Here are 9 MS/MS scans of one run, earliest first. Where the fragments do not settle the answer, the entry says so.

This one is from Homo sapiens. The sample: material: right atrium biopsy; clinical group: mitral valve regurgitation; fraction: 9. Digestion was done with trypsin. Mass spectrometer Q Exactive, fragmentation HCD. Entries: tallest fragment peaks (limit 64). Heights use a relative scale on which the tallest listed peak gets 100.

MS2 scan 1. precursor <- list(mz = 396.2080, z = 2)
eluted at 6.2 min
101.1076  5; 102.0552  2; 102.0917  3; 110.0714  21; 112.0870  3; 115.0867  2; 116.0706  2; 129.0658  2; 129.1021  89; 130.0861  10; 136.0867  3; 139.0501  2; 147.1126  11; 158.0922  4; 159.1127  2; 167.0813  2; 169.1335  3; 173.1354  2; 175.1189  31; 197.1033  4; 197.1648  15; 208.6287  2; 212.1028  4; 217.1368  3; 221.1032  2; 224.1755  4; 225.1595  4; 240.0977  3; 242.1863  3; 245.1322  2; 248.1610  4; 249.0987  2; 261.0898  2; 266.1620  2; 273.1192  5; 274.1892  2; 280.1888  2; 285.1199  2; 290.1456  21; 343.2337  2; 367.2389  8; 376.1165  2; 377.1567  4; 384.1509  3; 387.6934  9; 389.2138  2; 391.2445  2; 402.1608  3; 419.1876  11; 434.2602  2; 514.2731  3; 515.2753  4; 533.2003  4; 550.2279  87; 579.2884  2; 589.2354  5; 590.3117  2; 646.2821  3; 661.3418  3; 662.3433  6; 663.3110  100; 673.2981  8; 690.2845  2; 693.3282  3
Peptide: not identified

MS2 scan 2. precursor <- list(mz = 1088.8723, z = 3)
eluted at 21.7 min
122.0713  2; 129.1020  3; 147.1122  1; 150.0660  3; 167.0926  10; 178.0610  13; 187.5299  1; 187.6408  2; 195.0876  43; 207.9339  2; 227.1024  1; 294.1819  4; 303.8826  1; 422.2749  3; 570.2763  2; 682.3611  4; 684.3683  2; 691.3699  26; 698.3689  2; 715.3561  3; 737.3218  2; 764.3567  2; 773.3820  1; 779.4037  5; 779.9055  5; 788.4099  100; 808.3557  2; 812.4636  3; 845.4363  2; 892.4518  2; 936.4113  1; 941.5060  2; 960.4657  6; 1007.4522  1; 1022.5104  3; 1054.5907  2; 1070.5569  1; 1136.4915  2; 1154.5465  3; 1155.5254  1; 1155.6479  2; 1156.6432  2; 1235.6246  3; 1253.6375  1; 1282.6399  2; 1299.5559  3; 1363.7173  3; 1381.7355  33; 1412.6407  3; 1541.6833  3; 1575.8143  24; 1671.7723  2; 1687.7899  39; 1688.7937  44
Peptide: not identified

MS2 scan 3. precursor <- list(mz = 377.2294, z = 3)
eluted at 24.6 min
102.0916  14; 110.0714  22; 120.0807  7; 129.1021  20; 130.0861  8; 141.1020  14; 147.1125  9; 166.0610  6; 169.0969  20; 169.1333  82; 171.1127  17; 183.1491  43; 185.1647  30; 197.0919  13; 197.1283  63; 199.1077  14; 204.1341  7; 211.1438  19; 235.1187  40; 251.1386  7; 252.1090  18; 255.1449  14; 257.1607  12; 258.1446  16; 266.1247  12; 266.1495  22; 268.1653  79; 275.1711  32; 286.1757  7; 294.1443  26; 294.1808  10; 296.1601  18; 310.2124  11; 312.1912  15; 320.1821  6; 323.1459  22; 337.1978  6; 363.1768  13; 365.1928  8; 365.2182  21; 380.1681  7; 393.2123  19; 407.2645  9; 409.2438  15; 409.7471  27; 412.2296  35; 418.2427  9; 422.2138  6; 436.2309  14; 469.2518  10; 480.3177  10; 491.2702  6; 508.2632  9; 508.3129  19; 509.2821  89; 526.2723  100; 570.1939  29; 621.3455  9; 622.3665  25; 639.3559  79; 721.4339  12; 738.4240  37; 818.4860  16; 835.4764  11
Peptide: none found

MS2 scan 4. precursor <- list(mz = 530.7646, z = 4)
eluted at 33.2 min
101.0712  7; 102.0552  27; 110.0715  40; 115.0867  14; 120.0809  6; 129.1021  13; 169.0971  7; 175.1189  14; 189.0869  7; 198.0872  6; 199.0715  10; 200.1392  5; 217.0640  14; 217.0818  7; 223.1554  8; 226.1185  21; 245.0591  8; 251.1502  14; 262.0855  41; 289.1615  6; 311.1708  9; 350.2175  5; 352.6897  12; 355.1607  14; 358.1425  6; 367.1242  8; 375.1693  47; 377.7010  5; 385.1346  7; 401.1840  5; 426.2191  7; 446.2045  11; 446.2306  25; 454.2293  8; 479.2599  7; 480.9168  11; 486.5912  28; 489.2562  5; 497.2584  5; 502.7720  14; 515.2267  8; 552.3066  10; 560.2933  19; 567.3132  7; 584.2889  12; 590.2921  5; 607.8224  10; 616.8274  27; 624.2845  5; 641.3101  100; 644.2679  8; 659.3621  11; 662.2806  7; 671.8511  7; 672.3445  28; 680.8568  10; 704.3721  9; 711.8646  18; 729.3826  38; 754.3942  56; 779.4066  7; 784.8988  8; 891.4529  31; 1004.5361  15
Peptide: no peptide assigned

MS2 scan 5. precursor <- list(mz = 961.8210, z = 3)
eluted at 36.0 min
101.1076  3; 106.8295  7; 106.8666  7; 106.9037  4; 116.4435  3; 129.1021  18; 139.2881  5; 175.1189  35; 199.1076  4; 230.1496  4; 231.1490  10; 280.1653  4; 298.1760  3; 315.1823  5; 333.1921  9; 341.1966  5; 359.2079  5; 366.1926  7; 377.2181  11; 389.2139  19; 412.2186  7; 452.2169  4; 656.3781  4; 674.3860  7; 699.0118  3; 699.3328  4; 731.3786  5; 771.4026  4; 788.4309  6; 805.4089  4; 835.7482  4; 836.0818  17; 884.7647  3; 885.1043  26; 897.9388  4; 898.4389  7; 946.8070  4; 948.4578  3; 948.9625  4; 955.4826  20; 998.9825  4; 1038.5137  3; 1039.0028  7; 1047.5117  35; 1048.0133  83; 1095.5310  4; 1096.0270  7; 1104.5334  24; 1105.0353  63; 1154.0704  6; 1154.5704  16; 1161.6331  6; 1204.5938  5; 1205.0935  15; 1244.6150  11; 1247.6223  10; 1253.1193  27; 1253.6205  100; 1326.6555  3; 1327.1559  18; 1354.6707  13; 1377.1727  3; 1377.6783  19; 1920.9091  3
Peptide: unidentified

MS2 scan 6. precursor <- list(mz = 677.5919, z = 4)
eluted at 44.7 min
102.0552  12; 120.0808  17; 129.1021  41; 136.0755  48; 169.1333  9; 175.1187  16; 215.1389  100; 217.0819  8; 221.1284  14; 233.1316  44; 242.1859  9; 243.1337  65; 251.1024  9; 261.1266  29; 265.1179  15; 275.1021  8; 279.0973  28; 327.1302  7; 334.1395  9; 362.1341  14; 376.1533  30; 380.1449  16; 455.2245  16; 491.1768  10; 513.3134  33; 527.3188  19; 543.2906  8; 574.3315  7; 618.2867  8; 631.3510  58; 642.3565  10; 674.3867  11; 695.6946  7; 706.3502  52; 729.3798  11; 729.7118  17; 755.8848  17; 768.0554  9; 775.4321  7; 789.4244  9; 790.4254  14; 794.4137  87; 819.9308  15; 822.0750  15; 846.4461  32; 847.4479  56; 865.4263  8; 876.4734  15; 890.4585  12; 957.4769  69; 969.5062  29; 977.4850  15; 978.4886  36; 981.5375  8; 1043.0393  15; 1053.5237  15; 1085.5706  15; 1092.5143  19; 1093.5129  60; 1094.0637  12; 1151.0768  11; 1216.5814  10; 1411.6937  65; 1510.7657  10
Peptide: no reliable match

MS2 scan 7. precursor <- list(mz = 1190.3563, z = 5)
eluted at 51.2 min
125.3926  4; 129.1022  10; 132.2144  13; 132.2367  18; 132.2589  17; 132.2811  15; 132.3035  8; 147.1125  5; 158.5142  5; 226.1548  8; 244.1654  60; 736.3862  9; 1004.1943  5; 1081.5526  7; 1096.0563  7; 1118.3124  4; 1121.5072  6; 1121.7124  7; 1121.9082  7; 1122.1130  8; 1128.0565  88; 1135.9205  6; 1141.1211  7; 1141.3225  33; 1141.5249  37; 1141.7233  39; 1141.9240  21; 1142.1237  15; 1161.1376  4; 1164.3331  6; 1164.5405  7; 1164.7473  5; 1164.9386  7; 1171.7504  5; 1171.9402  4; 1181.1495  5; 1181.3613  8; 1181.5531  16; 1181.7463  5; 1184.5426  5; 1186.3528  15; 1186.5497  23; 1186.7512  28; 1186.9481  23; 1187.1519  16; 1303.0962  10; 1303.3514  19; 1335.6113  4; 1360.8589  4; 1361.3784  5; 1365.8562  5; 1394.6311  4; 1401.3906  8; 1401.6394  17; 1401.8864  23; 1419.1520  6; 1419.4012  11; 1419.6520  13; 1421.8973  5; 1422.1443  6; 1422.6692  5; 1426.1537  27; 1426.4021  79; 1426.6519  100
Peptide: not identified

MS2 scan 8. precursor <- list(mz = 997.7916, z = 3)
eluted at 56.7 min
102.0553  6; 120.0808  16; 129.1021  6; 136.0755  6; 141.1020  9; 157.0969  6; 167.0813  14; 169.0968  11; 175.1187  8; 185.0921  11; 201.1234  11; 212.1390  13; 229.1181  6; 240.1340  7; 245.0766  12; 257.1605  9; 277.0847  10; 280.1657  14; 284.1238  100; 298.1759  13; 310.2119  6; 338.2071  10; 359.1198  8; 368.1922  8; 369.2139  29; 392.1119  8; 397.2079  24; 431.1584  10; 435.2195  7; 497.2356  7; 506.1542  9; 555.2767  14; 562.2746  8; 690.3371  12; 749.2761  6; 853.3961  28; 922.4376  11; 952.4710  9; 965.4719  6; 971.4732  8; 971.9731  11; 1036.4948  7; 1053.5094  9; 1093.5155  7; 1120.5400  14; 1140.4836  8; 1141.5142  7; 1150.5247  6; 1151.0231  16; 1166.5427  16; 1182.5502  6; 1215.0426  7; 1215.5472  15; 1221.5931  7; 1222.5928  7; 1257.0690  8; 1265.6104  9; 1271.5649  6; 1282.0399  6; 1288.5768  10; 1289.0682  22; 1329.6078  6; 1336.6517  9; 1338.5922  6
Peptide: no confident match

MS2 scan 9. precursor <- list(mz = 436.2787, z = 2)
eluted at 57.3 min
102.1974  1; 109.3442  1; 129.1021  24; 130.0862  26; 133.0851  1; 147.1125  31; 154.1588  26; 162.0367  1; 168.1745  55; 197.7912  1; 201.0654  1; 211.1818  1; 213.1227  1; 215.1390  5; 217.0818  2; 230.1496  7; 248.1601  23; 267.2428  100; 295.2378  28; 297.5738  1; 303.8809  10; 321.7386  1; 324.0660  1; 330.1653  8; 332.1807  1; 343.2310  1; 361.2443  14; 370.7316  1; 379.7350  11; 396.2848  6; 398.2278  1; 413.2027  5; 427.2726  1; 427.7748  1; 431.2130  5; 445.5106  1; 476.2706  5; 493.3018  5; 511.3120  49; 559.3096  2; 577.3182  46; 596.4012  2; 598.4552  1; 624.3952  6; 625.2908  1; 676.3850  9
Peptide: RPRTITK
Confidence: unlikely
Annotated peaks: 129.1021 y1-H2O+, 130.0862 y1-NH3+, 147.1125 y1+, 230.1496 y2-H2O+, 248.1601 y2+, 343.2310 y3-H2O+, 361.2443 y3+, 427.2726 precursor-H2O++, 427.7748 precursor-H2O++ 13C, 493.3018 b4-H2O+, 511.3120 b4+, 596.4012 a5+, 624.3952 b5+